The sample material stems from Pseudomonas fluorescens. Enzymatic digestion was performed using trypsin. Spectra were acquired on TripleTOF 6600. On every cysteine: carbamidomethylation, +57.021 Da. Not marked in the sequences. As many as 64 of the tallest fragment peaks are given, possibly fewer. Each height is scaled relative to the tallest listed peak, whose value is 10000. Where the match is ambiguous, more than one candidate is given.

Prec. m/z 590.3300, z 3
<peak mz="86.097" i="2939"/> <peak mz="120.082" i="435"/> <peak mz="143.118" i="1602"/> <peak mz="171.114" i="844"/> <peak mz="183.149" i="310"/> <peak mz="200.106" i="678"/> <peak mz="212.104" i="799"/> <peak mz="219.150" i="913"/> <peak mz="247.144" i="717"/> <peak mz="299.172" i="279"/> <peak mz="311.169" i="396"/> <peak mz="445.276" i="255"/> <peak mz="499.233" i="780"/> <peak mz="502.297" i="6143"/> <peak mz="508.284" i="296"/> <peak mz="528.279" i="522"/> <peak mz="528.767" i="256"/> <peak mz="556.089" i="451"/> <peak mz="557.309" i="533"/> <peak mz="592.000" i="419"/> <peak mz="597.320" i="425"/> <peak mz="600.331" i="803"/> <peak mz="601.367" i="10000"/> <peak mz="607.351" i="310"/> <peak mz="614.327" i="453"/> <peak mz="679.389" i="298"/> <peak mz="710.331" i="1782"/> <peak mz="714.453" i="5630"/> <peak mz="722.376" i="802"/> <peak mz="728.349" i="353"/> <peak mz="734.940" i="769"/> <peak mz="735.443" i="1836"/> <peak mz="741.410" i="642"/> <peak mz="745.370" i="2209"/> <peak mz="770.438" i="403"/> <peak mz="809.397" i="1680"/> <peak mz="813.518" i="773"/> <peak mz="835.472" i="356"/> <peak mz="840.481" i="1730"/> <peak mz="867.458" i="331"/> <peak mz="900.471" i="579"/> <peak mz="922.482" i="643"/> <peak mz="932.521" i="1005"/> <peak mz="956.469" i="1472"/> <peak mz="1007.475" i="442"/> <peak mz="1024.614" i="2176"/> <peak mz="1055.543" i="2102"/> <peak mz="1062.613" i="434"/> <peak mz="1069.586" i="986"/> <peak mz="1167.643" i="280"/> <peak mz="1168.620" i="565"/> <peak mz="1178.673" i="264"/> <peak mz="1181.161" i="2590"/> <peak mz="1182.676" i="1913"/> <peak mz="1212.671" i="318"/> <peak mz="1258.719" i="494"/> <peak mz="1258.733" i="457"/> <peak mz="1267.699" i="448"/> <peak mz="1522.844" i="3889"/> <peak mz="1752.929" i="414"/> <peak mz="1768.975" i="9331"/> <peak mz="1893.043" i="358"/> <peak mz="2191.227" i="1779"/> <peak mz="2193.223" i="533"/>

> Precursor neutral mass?
The neutral mass is 1767.968 Da, from (m/z − 1.00728) × 3.

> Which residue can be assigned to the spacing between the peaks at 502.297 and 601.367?
That is a gap of 99.070, so it matches valine (V) (residue mass 99.068).

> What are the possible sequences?
  VFPNVGMPNVLVGLQGK: 99%

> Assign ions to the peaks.
| m/z | ion |
|---|---|
| 601.367 | y6 |
| 1768.975 | prec |
| 502.297 | y5 |
| 714.453 | y7 |
| 1522.844 | y15 |
| 86.097 | imm. L/I |
| 745.370 | b7 |
| 1024.614 | y10 |
| 1055.543 | b10 |
| 143.118 | internal GL-CO |
| 956.469 | b9 |
| 219.150 | a2 |
| 171.114 | internal GL |
| 212.104 | internal PN |
| 499.233 | internal PNVGM |
| 813.518 | y8 |
| 247.144 | b2 |
| 1168.620 | b11 |
| 557.309 | b5 |
| 614.327 | b6 |
| 1267.699 | b12 |
| 120.082 | imm. F |
| 311.169 | internal PNV |
| 728.349 | b7-NH3 |
| 1212.671 | y12 |
| 508.284 | y15 3+ |
| 299.172 | internal GLQ |
| 445.276 | y4 |